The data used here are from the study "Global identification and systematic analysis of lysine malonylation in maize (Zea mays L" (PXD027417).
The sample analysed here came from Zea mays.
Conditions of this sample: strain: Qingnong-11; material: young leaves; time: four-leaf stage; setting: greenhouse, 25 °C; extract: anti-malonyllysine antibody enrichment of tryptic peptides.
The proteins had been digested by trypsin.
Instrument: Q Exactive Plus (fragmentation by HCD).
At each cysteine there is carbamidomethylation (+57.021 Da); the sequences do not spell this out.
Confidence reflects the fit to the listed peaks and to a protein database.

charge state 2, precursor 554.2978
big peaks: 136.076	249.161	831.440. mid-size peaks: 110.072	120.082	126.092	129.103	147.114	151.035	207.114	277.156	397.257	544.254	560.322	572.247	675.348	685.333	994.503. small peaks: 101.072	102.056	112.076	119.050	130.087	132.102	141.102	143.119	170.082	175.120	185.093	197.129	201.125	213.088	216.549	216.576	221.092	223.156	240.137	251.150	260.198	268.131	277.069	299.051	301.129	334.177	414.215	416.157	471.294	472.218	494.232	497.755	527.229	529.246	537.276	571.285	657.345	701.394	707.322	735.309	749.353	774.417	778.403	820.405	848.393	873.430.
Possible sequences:
* IYGVDYHLK (secure, 99%)
Modifications: none
Calculated mass: 1106.5760 Da
Precursor error: +4.5 ppm
Bonds covered: 8 of 8
Observed mass: 1106.581 Da
Fragment assignments: 110.072 = Imm-H | 129.103 = y1-H2O | 130.087 = y1-NH3 | 136.076 = Imm-Y | 147.114 = y1 | 221.092 = int. YG | 223.156 = int. HL-CO | 249.161 = a2 | 251.150 = int. HL | 260.198 = y2 | 277.156 = b2 | 301.129 = int. YH | 334.177 = b3 | 397.257 = y3 | 414.215 = int. YHL | 416.157 = int. DYH | 497.755 = y8(2+) | 529.246 = int. DYHL | 560.322 = y4 | 675.348 = y5 | 774.417 = y6 | 820.405 = a7 | 831.440 = y7 | 848.393 = b7 | 994.503 = y8